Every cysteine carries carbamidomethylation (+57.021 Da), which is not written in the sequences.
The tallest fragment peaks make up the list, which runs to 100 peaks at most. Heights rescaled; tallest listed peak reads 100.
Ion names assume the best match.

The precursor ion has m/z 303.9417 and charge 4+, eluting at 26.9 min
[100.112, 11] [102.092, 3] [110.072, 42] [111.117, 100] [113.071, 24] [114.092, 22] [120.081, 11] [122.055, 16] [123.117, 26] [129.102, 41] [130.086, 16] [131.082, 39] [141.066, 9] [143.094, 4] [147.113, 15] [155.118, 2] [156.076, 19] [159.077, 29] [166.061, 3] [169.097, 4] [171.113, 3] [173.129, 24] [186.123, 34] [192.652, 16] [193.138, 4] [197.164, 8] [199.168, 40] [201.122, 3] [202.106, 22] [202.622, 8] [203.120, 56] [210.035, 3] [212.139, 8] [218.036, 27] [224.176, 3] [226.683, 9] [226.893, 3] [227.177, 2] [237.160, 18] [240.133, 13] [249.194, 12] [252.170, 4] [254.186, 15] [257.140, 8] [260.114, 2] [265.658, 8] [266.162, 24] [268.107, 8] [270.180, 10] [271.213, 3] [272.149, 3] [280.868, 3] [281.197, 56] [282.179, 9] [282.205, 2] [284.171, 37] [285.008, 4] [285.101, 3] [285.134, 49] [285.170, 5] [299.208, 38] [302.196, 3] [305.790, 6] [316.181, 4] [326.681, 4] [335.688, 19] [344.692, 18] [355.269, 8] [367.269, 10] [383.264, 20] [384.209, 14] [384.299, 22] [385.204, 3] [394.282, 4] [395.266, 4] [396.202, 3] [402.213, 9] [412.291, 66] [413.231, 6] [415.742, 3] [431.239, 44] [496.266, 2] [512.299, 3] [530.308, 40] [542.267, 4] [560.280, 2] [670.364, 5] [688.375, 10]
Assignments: 147.113: y1 +K, 284.171: y2 +H, 431.239: y3 +F, 530.308: y4 +V, 265.658: y4^2+, 316.181: y5^2+ +T, 688.375: y6 +G, 344.692: y6^2+, 186.123: b2 +GK, 299.208: b3 +L, 412.291: b4 +L, 129.102: y1-H2O, 130.086: y1-NH3, 266.162: y2-H2O, 413.231: y3-H2O, 512.299: y4-H2O, 670.364: y6-H2O, 335.688: y6-H2O^2+, 169.097: b2-NH3, 281.197: b3-H2O, 282.179: b3-NH3, 394.282: b4-H2O, 395.266: b4-NH3, 254.186: b5-H2O^2+, 271.213: a3, 384.299: a4, 355.269: int(KLL), 110.072: imm(H), 120.081: imm(F)
Proposed peptide: GKLLIGTVFHK
Estimated confidence: uncertain
Not ruled out: GKILIGTVFHK (uncertain)
Mass alone cannot separate the I and L versions.

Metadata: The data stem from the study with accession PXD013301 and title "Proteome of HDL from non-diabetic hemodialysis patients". Organism: Homo sapiens. Sample conditions: material: HDL from plasma; clinical group: hemodialysis, non-diabetic. Proteins were digested with trypsin. Instrument for these spectra: Q Exactive.